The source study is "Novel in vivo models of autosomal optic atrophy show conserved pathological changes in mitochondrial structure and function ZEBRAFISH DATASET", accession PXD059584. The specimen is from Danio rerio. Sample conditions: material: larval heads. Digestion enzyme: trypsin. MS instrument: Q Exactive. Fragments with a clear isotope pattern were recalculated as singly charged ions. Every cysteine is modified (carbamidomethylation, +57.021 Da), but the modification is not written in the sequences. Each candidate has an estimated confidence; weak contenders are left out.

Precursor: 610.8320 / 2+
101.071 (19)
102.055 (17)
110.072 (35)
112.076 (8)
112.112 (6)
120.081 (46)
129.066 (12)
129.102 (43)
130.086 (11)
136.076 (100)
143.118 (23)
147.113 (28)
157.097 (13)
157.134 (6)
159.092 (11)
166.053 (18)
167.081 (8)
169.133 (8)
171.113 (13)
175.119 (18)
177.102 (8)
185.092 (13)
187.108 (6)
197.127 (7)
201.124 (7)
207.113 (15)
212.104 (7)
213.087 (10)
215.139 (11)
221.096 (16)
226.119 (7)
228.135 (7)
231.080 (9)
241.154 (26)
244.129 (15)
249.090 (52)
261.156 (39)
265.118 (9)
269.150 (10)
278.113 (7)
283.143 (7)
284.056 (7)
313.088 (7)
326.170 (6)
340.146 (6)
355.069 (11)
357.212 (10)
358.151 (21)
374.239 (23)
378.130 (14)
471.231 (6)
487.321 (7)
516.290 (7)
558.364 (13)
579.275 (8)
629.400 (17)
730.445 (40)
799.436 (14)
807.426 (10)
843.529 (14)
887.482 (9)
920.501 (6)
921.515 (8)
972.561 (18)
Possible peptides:
* M[+15.9949]TELTAALINK, very strong, 99%
PTMs: oxidation on M1; Theoretical neutral mass: 1219.6482 Da; Intensity explained: 39%; Bond coverage: 9 of 10; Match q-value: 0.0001; Source protein: Titin isoform X1 (ttn.1, A0AC58GHJ4); Measured neutral mass: 1219.649 Da; Stretches of unproven order: M1-T2
Assigned peaks:
102.06 → Imm-E
129.10 → y1-H2O
130.09 → y1-NH3
147.11 → y1
185.09 → b2-CH4SO
221.10 → a2
231.08 → b2-H2O
244.13 → y2-NH3
249.09 → b2
261.16 → y2
357.21 → y3-NH3
374.24 → y3
378.13 → b3
487.32 → y4
558.36 → y5
629.40 → y6
730.45 → y7
843.53 → y8
972.56 → y9